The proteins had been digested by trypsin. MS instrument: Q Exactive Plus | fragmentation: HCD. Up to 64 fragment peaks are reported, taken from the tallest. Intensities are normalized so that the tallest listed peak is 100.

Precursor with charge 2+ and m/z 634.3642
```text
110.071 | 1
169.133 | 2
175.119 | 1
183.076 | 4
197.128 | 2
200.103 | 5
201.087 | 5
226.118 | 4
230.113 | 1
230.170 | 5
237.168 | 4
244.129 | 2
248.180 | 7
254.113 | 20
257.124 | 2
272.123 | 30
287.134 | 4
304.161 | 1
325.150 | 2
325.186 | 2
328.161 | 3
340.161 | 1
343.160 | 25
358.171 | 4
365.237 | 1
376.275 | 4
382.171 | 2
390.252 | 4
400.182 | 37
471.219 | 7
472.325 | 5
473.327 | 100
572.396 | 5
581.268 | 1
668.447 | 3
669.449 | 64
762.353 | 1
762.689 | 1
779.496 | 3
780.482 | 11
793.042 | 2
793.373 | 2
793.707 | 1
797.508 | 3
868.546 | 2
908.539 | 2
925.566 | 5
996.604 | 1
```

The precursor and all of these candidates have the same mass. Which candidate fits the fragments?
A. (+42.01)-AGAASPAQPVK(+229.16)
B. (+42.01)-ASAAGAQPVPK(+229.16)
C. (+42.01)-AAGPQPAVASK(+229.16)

Answer: B ((+42.01)-ASAAGAQPVPK(+229.16)).

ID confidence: firm
Annotation: 169.13 is PV-CO internal | 183.08 is b2-H2O | 197.13 is PV internal | 200.10 is AQ internal | 201.09 is b2 | 226.12 is QP internal | 230.11 is SAA internal | 230.17 is cleaved tag | 244.13 is a3 | 254.11 is b3-H2O | 257.12 is GAQ internal | 272.12 is b3 | 287.13 is SAAG internal | 325.15 is b4-H2O | 325.19 is QPV internal | 328.16 is AGAQ internal | 343.16 is b4 | 376.28 is y1 | 382.17 is b5-H2O | 400.18 is b5 | 471.22 is b6 | 473.33 is y2 | 572.40 is y3 | 581.27 is b7-H2O | 669.45 is y4 | 780.48 is y5-NH3 | 797.51 is y5 | 868.55 is y6 | 908.54 is y7-NH3 | 925.57 is y7 | 996.60 is y8